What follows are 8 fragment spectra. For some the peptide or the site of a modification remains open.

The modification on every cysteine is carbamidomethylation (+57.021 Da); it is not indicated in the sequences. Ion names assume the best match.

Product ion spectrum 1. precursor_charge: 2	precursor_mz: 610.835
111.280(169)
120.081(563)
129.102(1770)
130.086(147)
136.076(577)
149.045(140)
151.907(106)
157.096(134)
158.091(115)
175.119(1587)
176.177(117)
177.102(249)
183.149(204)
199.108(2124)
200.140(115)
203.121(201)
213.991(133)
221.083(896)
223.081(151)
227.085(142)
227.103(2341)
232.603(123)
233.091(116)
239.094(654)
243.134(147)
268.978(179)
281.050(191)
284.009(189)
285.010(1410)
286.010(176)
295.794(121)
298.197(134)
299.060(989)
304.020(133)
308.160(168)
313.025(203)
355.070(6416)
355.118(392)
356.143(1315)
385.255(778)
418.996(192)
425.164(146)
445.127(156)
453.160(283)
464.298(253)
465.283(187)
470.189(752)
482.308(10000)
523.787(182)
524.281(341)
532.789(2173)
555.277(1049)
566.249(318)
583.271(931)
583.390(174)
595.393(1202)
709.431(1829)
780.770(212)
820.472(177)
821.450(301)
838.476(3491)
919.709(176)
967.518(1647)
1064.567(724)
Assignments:
175.119: y1
385.255: y3
482.308: y4
595.393: y5
298.197: y5++
709.431: y6
838.476: y7
967.518: y8
1064.567: y9
532.789: y9++
157.096: b2
158.091: y1-NH3
464.298: y4-H2O
465.283: y4-NH3
820.472: y7-H2O
821.450: y7-NH3
523.787: y9-H2O++
524.281: y9-NH3++
129.102: a2
199.108: internal PE-CO
227.103: internal PE
356.143: internal PEE
470.189: internal PEEN
583.271: internal PEENL
First choice: GVPEENLPPIR (prob. 0.99)
PTMs: none
Calculated monoisotopic mass: 1219.6561 Da
Bond coverage: 8 of 10
Neutral mass: 1219.655 Da

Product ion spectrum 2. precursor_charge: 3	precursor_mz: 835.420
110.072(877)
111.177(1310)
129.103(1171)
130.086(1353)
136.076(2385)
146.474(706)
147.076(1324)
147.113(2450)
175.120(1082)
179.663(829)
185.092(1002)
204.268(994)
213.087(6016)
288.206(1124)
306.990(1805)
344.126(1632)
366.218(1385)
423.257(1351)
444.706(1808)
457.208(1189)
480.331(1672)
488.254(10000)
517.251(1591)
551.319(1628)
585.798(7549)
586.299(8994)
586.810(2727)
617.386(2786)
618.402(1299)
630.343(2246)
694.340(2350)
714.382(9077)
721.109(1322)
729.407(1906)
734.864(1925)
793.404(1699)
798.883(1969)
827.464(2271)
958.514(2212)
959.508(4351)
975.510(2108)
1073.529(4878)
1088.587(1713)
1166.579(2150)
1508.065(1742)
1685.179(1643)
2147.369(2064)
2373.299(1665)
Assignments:
147.113: y1
423.257: y3
551.319: y4
714.382: y5
827.464: y6
958.514: y7
1073.529: y8
585.798: y9++
793.404: y13++
130.086: y1-NH3
129.103: a1
344.126: internal PDM
457.208: internal PDML
136.076: imm(Y)
586.299: y9++ isotope
First choice: [+43.0058]-LESDFRQLKSSPDMLYQYLK (prob. 0.90)
PTMs: carbamylation on the N-terminus
Calculated monoisotopic mass: 2503.2417 Da
Bond coverage: 9 of 19
Neutral mass: 2503.238 Da

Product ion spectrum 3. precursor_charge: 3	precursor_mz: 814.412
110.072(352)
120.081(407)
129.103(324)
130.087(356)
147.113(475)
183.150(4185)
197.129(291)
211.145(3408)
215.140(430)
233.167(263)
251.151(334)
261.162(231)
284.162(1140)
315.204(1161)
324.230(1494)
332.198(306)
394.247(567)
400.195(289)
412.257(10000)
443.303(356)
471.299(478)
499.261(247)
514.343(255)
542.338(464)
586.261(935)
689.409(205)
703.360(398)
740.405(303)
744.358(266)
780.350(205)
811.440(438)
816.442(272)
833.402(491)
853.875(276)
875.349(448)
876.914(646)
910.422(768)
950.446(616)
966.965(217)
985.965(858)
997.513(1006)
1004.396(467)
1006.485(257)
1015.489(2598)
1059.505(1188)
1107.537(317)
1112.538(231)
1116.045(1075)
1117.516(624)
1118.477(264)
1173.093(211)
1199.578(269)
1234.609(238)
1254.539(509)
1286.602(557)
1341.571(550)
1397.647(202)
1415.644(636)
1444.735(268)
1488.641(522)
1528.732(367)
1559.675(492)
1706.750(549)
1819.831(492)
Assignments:
147.113: y1
315.204: y3
412.257: y4
740.405: y7
811.440: y8
997.513: y10
499.261: y10++
1112.538: y11
1199.578: y12
1286.602: y13
1415.644: y14
1528.732: y15
833.402: y16++
876.914: y17++
950.446: y18++
985.965: y19++
1059.505: y20++
1116.045: y21++
211.145: b2
324.230: b3
471.299: b4
542.338: b5
689.409: b6
1015.489: b19++
129.103: y1-H2O
130.087: y1-NH3
394.247: y4-H2O
1397.647: y14-H2O
1107.537: y21-NH3++
1006.485: b19-H2O++
183.150: a2
443.303: a4
514.343: a5
233.167: internal LF-CO
251.151: internal HL
261.162: internal LF
332.198: internal LFA
400.195: internal AGRD
110.072: imm(H)
120.081: imm(F)
First choice: PILFAFSHLESSDGEAGRDPPAK (prob. 0.99)
PTMs: none
Calculated monoisotopic mass: 2440.2023 Da
Bond coverage: 17 of 22
Neutral mass: 2440.214 Da

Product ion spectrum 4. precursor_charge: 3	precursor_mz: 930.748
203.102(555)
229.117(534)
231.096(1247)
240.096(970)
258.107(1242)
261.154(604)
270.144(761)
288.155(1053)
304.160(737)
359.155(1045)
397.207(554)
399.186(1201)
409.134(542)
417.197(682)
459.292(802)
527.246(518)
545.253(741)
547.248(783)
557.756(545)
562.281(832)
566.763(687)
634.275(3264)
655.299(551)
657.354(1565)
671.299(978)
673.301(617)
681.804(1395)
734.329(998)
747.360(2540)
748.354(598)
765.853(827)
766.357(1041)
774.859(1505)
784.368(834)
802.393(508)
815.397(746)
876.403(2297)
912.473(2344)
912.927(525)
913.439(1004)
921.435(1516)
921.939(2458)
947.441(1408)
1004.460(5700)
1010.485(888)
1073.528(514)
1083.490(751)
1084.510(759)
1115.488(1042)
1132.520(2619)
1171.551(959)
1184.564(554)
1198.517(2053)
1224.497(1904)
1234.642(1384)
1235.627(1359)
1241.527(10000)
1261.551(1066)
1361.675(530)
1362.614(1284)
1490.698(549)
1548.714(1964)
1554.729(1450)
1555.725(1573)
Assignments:
304.160: y2
547.248: y4
634.275: y5
747.360: y6
876.403: y7
947.441: y8
1004.460: y9
1132.520: y10
566.763: y10++
1261.551: y11
1362.614: y12
681.804: y12++
1548.714: y14
774.859: y14++
1115.488: y10-NH3
557.756: y10-H2O++
673.301: y12-NH3++
765.853: y14-H2O++
1224.497: b10-H2O
240.096: internal GAE-H2O
258.107: internal GAE
270.144: internal SVT-H2O
288.155: internal SVT
359.155: internal TEQ
417.197: internal SVTE
766.357: y14-H2O++ isotope
First choice: RYDDMAACMKSVTEQGAELSNEER (prob. 0.90)
PTMs: only the fixed ones
Calculated monoisotopic mass: 2789.2055 Da
Bond coverage: 11 of 23
Neutral mass: 2789.222 Da

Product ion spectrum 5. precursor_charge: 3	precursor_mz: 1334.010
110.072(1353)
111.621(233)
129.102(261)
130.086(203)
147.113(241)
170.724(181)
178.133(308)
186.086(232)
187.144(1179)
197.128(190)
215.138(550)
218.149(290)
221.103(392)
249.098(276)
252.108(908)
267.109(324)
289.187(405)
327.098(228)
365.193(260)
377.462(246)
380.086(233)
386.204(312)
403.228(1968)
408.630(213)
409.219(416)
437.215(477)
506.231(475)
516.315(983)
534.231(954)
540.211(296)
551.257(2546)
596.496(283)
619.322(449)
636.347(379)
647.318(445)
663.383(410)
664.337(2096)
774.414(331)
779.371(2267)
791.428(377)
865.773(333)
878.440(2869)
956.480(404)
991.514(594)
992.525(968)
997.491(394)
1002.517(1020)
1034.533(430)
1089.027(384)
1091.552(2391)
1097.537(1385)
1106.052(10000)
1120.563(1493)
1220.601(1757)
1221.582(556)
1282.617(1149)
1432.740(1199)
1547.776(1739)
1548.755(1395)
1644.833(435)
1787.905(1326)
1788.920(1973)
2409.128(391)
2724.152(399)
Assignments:
147.113: y1
218.149: y2
289.187: y3
403.228: y4
516.315: y5
663.383: y6
791.428: y7
1034.533: y9
1091.552: y10
1220.601: y11
1432.740: y13
1788.920: y16
129.102: y1-H2O
130.086: y1-NH3
386.204: y4-NH3
774.414: y7-NH3
1097.537: b19-H2O++
365.193: internal HNI
437.215: internal LGEH
110.072: imm(H)
First choice: [+43.0058]-VVSAGHCYKPHIQVRLGEHNIEVLEGNEQFINAAK (prob. 0.90)
PTMs: carbamylation on the N-terminus
Calculated monoisotopic mass: 3999.0174 Da
Bond coverage: 12 of 34
Neutral mass: 3999.008 Da

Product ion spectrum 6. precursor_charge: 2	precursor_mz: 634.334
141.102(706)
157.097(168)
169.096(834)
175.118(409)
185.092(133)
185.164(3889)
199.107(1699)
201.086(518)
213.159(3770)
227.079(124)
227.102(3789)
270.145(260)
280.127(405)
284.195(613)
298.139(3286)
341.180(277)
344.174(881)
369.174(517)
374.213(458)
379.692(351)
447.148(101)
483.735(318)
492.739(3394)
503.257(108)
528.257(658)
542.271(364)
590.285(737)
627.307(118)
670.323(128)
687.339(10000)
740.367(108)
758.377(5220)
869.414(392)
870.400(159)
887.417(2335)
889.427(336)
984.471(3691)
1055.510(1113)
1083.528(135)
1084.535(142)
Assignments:
175.118: y1
374.213: y3
503.257: y4
590.285: y5
687.339: y6
344.174: y6++
758.377: y7
379.692: y7++
887.417: y8
984.471: y9
492.739: y9++
1055.510: y10
528.257: y10++
213.159: b2
284.195: b3
740.367: y7-H2O
869.414: y8-H2O
870.400: y8-NH3
483.735: y9-H2O++
185.164: a2
141.102: internal AP-CO
157.097: internal PS-CO
169.096: internal AP
185.092: internal PS
199.107: internal PE-CO
201.086: internal EA
227.102: internal PE
280.127: internal APE-H2O
298.139: internal APE
369.174: internal APEA
First choice: LVAPEAPSEQAR (prob. 0.99)
PTMs: none
Calculated monoisotopic mass: 1266.6568 Da
Bond coverage: 9 of 11
Neutral mass: 1266.653 Da

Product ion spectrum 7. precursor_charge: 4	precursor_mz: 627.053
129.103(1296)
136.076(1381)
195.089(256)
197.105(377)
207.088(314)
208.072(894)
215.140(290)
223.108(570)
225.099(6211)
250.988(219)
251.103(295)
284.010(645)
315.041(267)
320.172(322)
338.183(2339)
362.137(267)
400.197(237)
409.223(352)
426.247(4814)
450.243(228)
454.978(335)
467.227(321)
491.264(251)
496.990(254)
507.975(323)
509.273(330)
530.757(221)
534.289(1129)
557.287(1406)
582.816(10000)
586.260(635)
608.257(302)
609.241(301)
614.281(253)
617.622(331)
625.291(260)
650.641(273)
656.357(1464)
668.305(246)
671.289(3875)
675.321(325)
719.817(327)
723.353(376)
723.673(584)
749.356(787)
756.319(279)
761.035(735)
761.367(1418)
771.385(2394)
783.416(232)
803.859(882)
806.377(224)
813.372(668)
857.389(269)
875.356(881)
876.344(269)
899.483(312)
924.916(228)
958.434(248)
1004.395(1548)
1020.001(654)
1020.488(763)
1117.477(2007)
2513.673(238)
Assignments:
426.247: y4
557.287: y5
656.357: y6
771.385: y7
899.483: y8
450.243: y8++
534.289: y10++
582.816: y11++
761.035: y22+++
225.099: b2
338.183: b3
467.227: b4
756.319: b7
671.289: b13++
719.817: b14++
803.859: b16++
409.223: y4-NH3
207.088: b2-H2O
320.172: b3-H2O
197.105: a2
400.197: internal AGRD
509.273: internal PPAKD
761.367: y22+++ isotope
First choice: SHLESSDGEAGRDPPAKDVMPGPR (prob. 0.90)
PTMs: none
Calculated monoisotopic mass: 2504.1714 Da
Bond coverage: 11 of 23
Neutral mass: 2504.183 Da

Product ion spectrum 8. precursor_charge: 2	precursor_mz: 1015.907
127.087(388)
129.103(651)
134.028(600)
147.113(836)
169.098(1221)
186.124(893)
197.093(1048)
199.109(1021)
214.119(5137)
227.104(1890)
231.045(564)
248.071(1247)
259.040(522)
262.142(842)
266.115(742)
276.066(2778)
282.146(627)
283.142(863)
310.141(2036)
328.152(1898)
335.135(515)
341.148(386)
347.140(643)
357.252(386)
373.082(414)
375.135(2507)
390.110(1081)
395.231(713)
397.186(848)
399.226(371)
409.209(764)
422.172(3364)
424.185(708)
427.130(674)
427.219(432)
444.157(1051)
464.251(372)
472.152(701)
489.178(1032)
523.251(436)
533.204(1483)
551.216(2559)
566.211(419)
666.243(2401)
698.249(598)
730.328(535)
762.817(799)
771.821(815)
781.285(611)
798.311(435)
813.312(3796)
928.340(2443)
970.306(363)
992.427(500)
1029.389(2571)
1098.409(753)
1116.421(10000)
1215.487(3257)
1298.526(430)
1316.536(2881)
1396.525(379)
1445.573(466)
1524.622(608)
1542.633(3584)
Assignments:
147.113: y1
262.142: y2
422.172: y3
551.216: y4
666.243: y5
813.312: y6
928.340: y7
1029.389: y8
1116.421: y9
1215.487: y10
1316.536: y11
1445.573: y12
1542.633: y13
771.821: y13++
375.135: b3
489.178: b4
129.103: y1-H2O
533.204: y4-H2O
1098.409: y9-H2O
1298.526: y11-H2O
1524.622: y13-H2O
762.817: y13-H2O++
197.093: b2-H2O
472.152: b4-NH3
698.249: b6-NH3
798.311: b7-H2O
347.140: a3
199.109: internal PE-CO
227.104: internal PE
248.071: internal N[+0.9840]C-CO
276.066: internal N[+0.9840]C
310.141: internal PET-H2O
328.152: internal PET
341.148: internal NPE
390.110: internal N[+0.9840]CN
427.219: internal PETV
First choice: VN[+0.9840]CNPETVSTDFDECDK (prob. 0.75) / VNCN[+0.9840]PETVSTDFDECDK (prob. 0.25)
Neutral mass: 2029.799 Da

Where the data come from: Sample: Homo sapiens. The fragmentation method was HCD.